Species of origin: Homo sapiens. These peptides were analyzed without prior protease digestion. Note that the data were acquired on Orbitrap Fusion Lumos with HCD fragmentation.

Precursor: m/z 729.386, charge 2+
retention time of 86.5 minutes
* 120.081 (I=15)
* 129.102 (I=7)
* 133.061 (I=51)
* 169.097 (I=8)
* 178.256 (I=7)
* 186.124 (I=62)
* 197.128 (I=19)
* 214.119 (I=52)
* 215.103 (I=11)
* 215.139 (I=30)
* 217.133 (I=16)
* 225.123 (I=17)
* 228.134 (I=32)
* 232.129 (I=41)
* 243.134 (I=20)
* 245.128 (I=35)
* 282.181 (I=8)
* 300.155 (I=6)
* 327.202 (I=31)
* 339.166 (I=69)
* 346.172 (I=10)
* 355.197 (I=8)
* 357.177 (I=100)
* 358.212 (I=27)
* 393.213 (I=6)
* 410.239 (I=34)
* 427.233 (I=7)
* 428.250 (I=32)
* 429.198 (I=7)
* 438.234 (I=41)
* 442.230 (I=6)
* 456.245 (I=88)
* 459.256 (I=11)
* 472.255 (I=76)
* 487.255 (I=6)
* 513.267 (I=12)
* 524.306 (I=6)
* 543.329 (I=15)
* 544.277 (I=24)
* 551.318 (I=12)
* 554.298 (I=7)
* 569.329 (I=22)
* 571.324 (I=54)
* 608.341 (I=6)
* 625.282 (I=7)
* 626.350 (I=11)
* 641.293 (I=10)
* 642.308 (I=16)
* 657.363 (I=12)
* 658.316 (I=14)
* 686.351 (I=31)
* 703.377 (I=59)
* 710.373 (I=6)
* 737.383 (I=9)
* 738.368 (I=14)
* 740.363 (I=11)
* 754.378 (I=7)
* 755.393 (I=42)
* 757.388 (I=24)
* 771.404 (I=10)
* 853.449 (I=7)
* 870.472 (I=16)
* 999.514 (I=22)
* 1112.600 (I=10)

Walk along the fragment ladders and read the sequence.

Since the precursor at m/z 729.386 has charge 2+, its neutral mass is 1456.757 Da.

Here is the y series, read from the C-terminus and starting from water plus a proton (19.018):
y1 133.061: +114.043 = N
y2 232.129: +99.068 = V
y3 346.172: +114.043 = N
y4 459.256: +113.084 = L/I
y6 703.377: +244.121 = a gap that fits F + P, or L/I + M (order open)
Subtract the last y ion from the whole peptide (MH+): 754.39 = a gap that this step does not resolve

b series | from N-terminus | start H+ (1.007):
b2 243.134: +242.127 = a gap that fits E + L/I, or K + N (order open)
b3 357.177: +114.043 = N
b4 456.245: +99.068 = V
b5 569.329: +113.084 = L/I
b6 626.350: +57.021 = G
b7 755.393: +129.043 = E
b9 999.514: +244.121 = a gap that fits F + P, or L/I + M (order open)
b10 1112.600: +113.086 = L/I
How far from the last b ion to MH+ minus water? 327.15 = a gap that this step does not resolve

Combined: <242.127>NVLGE<244.121>LNVN. These steps give only the mass of each gap. Each L may be isoleucine.

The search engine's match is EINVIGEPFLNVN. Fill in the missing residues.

242.127 = EI (calculated 242.127)
244.121 = PF (calculated 244.121)
Peptide mass: 1456.756 Da (calculated).

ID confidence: confident
Explained peaks: 120.08 [immonium F], 133.06 [y1], 214.12 [y2-18], 215.10 [y2-17], 215.14 [a2], 217.13 [int(PF-28)], 225.12 [b2-18], 228.13 [int(IN)], 232.13 [y2], 243.13 [b2], 245.13 [int(PF)], 300.16 [int(IGE)], 327.20 [int(INV)], 339.17 [b3-18], 346.17 [y3], 357.18 [b3], 358.21 [int(PFL)], 428.25 [a4], 438.23 [b4-18], 442.23 [y4-17], 456.25 [b4], 459.26 [y4], 472.26 [int(PFLN)], 487.26 [int(EPFL)], 551.32 [b5-18], 569.33 [b5], 571.32 [int(PFLNV)], 608.34 [b6-18], 626.35 [b6], 686.35 [y6-17], 703.38 [y6], 737.38 [b7-18], 738.37 [b7-17], 755.39 [b7], 999.51 [b9], 1112.60 [b10]